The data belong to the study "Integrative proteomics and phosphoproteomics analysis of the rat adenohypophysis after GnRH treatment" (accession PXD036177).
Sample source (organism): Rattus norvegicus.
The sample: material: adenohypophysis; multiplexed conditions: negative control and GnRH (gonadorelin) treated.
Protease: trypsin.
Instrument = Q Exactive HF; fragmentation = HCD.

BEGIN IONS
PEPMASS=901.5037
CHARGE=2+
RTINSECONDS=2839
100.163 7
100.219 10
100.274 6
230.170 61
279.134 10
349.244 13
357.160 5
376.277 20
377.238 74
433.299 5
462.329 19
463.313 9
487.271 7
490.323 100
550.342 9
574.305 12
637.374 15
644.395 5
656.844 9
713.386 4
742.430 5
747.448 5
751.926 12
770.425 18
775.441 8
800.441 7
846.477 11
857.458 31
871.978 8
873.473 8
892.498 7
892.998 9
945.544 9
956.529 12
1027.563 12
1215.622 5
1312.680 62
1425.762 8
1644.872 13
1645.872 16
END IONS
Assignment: [TMT6plex]-FLPGMAVGYSSSK[TMT6plex]
Assignment confidence: very high, 99%
Modified residues: a TMT 6/10/11-plex tag on the N-terminus and a TMT 6/10/11-plex tag on K13; Formula: C77[13C]8H134N16[15N]2O22S; Precursor error: +4.4 ppm; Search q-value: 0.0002; Precursor neutral mass: 1800.993 Da
Fragment ions:
ion	m/z
b2	490.32
b1	377.24
y11	1312.68
intact tag	230.17
y6	857.46
y1	376.28
a2	462.33
y4	637.37
a1	349.24
y7	956.53
y8	1027.56
b6	846.48
y3	550.34
precursor-H2O++ M+1	893.00
y2	463.31
b7	945.54
y11++	656.84
y12	1425.76
b5	775.44
precursor-H2O++	892.50
y5	800.44
y10	1215.62
b4	644.40
int. PGMA	357.16
a5	747.45
y12++	713.39